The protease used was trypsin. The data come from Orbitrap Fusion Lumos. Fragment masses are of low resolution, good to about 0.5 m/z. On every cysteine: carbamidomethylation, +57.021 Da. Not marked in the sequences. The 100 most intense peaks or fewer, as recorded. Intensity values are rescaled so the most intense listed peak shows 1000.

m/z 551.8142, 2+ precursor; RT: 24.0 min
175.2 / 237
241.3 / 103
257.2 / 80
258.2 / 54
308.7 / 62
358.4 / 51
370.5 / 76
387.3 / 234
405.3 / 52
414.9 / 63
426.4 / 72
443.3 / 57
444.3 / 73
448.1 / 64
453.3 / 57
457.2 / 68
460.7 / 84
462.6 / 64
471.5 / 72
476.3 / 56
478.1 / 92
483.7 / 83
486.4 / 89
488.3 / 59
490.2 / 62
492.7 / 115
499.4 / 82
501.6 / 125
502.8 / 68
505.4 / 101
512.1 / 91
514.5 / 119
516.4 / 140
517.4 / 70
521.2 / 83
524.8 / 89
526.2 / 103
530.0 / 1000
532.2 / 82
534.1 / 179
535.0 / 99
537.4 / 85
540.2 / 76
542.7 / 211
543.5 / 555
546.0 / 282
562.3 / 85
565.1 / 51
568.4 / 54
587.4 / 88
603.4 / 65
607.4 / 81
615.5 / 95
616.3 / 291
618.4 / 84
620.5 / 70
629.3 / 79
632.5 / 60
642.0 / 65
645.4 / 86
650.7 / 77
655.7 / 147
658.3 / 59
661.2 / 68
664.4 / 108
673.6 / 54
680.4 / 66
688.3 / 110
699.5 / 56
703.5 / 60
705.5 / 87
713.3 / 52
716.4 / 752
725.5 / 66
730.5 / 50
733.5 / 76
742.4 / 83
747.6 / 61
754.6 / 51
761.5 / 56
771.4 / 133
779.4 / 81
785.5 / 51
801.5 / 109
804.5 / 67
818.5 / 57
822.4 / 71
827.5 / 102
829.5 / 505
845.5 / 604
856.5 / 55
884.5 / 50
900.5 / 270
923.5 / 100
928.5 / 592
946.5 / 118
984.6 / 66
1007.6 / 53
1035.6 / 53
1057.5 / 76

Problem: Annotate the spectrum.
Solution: y1 at 175.2, y4 at 516.4, y5 at 615.5, y7 at 845.5, y8^2+ at 501.6, b4 at 488.3, b5 at 587.4, b7 at 829.5, b8 at 928.5, y2-NH3 at 257.2, y4-NH3 at 499.4, y7-H2O at 827.5, y8-NH3 at 984.6, b2-NH3 at 241.3, a7 at 801.5, y3 or b3 at 387.3, y6 or b6 at 716.4

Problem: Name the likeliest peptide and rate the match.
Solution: TRETVEIVR (high, 99%)

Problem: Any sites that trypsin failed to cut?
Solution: Yes; the enzyme missed 1, after R2.